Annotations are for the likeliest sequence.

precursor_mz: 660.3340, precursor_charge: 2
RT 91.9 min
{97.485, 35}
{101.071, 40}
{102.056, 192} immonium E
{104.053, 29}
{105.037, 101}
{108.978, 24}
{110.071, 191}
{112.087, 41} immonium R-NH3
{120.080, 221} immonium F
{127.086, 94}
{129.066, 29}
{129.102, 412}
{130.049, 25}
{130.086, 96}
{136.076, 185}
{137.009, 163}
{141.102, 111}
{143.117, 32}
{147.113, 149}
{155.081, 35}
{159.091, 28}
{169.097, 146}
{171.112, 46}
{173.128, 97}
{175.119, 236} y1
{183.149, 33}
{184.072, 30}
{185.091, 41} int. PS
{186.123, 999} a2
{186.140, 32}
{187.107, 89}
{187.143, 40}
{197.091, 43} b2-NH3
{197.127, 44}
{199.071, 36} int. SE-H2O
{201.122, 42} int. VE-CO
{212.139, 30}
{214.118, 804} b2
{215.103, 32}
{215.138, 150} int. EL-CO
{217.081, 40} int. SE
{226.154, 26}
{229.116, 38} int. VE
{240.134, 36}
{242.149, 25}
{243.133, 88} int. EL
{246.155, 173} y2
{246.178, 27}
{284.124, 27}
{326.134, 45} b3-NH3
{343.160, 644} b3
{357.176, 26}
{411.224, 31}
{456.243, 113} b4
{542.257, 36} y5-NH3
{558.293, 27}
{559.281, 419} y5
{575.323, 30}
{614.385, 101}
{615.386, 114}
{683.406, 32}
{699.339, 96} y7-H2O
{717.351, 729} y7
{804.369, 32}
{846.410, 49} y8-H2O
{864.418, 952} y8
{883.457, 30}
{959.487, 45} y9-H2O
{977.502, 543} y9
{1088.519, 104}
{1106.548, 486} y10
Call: NVELFGTPSEAR [99%]
Mods: none
Precursor error: +1.3 ppm
Intensity explained: 70%
Backbone bonds with an ion: 7 of 11
Measured neutral mass: 1318.653 Da
Order not shown by the fragments: N1-V2, G6-T7, P8-E10

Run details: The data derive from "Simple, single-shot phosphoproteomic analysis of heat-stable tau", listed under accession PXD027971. The study's record names Macaca mulatta and Rattus norvegicus. The sample: material: dorsolateral prefrontal cortex; time: 25.3 years of age; age group: aged; extract: heat-stable fraction, total lysate (unenriched). Proteolysis was carried out with trypsin. Spectra from Q Exactive.